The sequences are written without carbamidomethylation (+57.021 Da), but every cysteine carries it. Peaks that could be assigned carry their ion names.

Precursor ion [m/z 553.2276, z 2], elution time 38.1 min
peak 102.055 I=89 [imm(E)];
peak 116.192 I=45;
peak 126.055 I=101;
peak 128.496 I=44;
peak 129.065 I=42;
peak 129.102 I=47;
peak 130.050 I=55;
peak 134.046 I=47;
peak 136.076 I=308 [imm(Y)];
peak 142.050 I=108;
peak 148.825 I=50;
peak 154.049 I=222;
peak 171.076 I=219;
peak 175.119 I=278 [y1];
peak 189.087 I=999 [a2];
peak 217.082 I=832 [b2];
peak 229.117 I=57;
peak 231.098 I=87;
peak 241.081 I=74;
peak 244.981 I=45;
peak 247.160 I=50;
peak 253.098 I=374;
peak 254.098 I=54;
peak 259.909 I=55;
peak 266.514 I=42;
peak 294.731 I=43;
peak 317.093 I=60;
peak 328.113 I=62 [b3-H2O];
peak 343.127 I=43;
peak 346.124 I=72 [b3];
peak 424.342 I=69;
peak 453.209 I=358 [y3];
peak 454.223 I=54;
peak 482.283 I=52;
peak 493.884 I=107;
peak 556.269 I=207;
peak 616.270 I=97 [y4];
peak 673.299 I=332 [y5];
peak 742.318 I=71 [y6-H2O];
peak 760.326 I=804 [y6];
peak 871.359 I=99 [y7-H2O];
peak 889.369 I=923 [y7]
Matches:
* SQ(deam)ESGYYDR, firm
Modified residues: deamidation on Q2; Chemical formula: C46H64N12O20; Calculated monoisotopic mass: 1104.4360 Da; Bond coverage: 6 of 8; From protein: Matrin-3 (MATR3, P43243); Location: 208-216; Protein's organism: Homo sapiens; Neutral mass: 1104.441 Da; Residues whose order the peaks leave open: S1-Q2, Y7-D8

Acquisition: The origin of the sample is Homo sapiens. Sample details: material: colorectal tissue, microdissected cells (FFPE); clinical group: cancer. The protease used was trypsin. Tandem mass spectra were obtained by HCD.